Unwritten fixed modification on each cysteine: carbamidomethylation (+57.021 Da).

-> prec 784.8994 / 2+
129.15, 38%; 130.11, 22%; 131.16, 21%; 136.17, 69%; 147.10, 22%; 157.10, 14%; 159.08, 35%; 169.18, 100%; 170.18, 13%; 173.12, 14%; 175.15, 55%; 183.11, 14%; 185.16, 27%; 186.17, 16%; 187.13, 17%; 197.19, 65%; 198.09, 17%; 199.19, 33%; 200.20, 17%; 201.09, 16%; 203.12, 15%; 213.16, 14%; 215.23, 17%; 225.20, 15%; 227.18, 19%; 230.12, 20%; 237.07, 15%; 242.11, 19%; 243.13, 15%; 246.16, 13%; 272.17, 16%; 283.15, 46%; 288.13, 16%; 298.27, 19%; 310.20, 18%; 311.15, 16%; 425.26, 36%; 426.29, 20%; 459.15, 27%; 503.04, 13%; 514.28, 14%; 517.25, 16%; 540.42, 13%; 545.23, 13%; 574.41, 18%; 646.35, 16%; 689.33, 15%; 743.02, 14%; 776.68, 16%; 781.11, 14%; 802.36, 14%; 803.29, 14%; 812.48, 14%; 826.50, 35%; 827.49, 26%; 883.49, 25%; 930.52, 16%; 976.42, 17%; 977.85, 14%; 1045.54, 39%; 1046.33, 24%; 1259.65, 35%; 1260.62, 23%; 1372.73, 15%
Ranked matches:
  PVIDVDQLDDVANR - 99%
PTMs: none
Error: +0.0 ppm
Bonds covered: 10 of 13
Source protein: SnoaL-like domain-containing protein (MSMEI_2021, I7FZB7)
Location: 2-15
Protein's organism: Mycolicibacterium smegmatis
Fragment annotation: 157.10 -> y1-H2O | 169.18 -> a2 | 175.15 -> y1 | 197.19 -> b2 | 272.17 -> y2-NH3 | 310.20 -> b3 | 425.26 -> b4 | 459.15 -> y4 | 574.41 -> y5 | 689.33 -> y6 | 802.36 -> y7 | 930.52 -> y8 | 1045.54 -> y9 | 1259.65 -> y11 | 1260.62 -> y11 M+1 | 1372.73 -> y12

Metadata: Taxon: Mycolicibacterium smegmatis. Recorded for this sample: material: whole cells; medium: Middlebrook 7H9; time: mid-exponential phase (OD600 0.8); genotype: nagA deletion mutant. The protease here was trypsin. MS instrument: Orbitrap Fusion. Fragment tolerance: 0.5 m/z.